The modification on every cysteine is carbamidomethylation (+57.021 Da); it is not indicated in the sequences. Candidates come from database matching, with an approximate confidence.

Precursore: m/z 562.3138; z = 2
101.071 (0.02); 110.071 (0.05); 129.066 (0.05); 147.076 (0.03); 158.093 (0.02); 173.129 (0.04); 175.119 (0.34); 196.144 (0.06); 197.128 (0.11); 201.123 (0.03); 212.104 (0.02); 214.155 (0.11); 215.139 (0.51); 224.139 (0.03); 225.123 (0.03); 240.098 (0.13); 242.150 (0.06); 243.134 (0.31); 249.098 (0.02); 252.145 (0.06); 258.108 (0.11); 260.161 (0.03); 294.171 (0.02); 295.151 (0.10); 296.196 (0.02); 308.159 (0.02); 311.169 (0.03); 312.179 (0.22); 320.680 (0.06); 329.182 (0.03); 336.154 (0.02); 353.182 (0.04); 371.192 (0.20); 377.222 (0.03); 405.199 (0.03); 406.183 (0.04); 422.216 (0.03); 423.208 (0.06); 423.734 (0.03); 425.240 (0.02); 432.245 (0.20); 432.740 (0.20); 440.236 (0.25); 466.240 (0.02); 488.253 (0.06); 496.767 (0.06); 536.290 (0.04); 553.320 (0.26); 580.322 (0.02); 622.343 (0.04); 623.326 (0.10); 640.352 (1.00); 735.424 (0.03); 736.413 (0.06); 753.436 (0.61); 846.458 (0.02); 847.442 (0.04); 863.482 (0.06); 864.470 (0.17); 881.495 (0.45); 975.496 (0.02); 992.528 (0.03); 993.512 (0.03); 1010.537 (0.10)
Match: LEQLSLQHR
Assignment confidence: 99%
Mods: none; Elemental formula: C48H82N16O15; Calculated mass: 1122.6146 Da; Explained intensity: 88%; Observed mass: 1122.613 Da
Assignments: 101.071 imm Q, 110.071 imm H, 158.093 y(1)-NH3, 173.129 int(LS-CO), 175.119 y(1), 201.123 int(LS), 214.155 int(QL-CO), 215.139 a(2), 225.123 b(2)-H2O, 240.098 int(EQ-H2O), 242.150 int(QL), 243.134 b(2), 258.108 int(EQ), 295.151 y(2)-NH3, 311.169 int(QLS-H2O), 312.179 y(2), 320.680 y(5)^2, 329.182 int(QLS), 353.182 b(3)-H2O, 371.192 b(3), 377.222 y(6)^2, 423.208 y(3)-NH3, 432.245 y(7)-H2O^2, 432.740 y(7)-NH3^2, 440.236 y(3), 466.240 int(SLQH), 496.767 y(8)-H2O^2, 536.290 y(4)-NH3, 553.320 y(4), 622.343 y(5)-H2O, 623.326 y(5)-NH3, 640.352 y(5), 735.424 y(6)-H2O, 736.413 y(6)-NH3, 753.436 y(6), 863.482 y(7)-H2O, 864.470 y(7)-NH3, 881.495 y(7), 992.528 y(8)-H2O, 993.512 y(8)-NH3, 1010.537 y(8)

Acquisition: Recorded for this sample: run type: standard. Spectra were acquired by HCD fragmentation. The sample consists of synthetic peptides.